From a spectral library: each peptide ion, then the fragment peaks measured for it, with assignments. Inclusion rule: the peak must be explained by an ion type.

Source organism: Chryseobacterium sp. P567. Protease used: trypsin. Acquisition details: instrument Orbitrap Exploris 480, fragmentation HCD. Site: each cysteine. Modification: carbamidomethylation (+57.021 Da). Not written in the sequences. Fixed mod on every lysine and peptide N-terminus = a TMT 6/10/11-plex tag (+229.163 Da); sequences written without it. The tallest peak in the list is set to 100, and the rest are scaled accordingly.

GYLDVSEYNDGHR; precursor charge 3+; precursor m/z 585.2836
110.071	14	immonium H
136.076	37	immonium Y
169.097	3	internal-VS-H2O
175.119	19	y1
187.108	4	internal-VS
189.087	3	internal-SE-CO
217.082	7	internal-SE
230.170	20	tag ion
287.192	3	b1
312.178	3	y2
369.199	30	y3
422.260	4	a2
450.255	21	b2
484.225	8	y4
535.344	4	a3
563.339	16	b3
598.268	20	y5
678.365	100	b4
744.307	4	y6-NH3
749.440	4	a5
761.331	24	y6
777.434	12	b5
846.453	11	b6-H2O
864.465	8	b6
890.373	12	y7
977.405	16	y8
993.506	7	b7
Confidence: almost certain, 99%

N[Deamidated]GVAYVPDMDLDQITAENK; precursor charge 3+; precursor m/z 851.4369
136.075	10	immonium Y
201.123	4	internal-DL-CO
213.087	16	internal-PD
229.118	5	internal-DL
230.170	25	tag ion
244.092	9	internal-DQ
344.124	5	internal-PDM
357.176	3	internal-LDQ
376.275	17	y1
459.154	39	internal-PDMD
473.292	6	a3
490.318	30	y2
501.286	12	b3
572.240	6	internal-PDMDL
572.323	30	b4
601.350	4	y3-H2O
619.360	29	y3
687.265	20	internal-PDMDLD
690.397	29	y4
707.391	9	a5
735.386	73	b5
773.433	4	y5-H2O
774.420	4	y5-NH3
791.444	66	y5
806.459	10	a6
834.453	100	b6
904.528	14	y6
1015.559	4	y7-NH3
1032.585	4	y7
1046.533	11	b8
1147.613	6	y8
1292.601	13	b10
1520.710	5	b12
Confidence: highly likely, 95%

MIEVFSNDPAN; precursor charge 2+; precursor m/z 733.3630
120.081	48	immonium F
133.061	19	y1
141.102	40	internal-PA-CO
169.097	60	internal-PA
185.092	7	internal-DP-CO
204.098	18	y2
213.087	9	internal-DP
230.170	38	tag ion
284.124	20	y3-NH3
301.151	63	y3
317.109	11	internal-SND
333.216	7	a1
361.211	27	b1
446.300	7	a2
474.294	24	b2
575.342	9	a3
603.337	98	b3
674.411	13	a4
702.405	100	b4
821.478	8	a5
849.473	46	b5
918.496	8	b6-H2O
936.505	16	b6
1050.549	11	b7
1148.551	12	b8-NH3
1165.575	60	b8
Confidence: almost certain, 99%

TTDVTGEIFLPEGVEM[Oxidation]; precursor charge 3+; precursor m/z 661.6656
120.081	55	immonium F
159.076	5	internal-TG
166.053	36	y1
187.071	18	internal-GE
199.107	8	internal-PE-CO
227.102	19	internal-PE
230.170	8	tag ion
233.165	9	internal-IF-CO
261.160	5	internal-IF
277.085	31	y2-H2O
284.124	34	internal-PEG
288.119	8	internal-TGE
295.096	13	y2
383.192	20	internal-PEGV
451.185	4	y4
512.234	15	internal-PEGVE
547.292	47	b3
613.282	11	y6-CH4SO
646.360	34	b4
659.270	4	y6-H2O
677.280	31	y6
747.407	23	b5
790.364	4	y7
804.428	32	b6
905.475	16	a7
933.471	100	b7
1046.554	28	b8
1193.623	13	b9
Confidence: almost certain, 99%

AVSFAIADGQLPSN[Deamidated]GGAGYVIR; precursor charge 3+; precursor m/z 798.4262
157.097	8	internal-PS-CO
173.056	6	internal-DG
175.119	12	y1
185.092	5	internal-PS
186.087	8	internal-GQ
187.071	7	internal-AD
230.170	12	tag ion
243.109	7	internal-GGAG
301.114	7	internal-DGQ
301.207	5	b1
400.276	9	b2
487.308	9	b3
546.277	12	y11²⁺
607.355	5	y5
634.376	28	b4
705.413	100	b5
735.415	5	y7
792.435	42	y8
818.496	39	b6
889.535	17	b7
907.462	29	y9
994.494	23	y10
1004.565	12	b8
1061.583	7	b9
1073.536	5	y11-H2O
1091.547	76	y11
1189.641	13	b10
1204.631	6	y12
Confidence: almost certain, 99%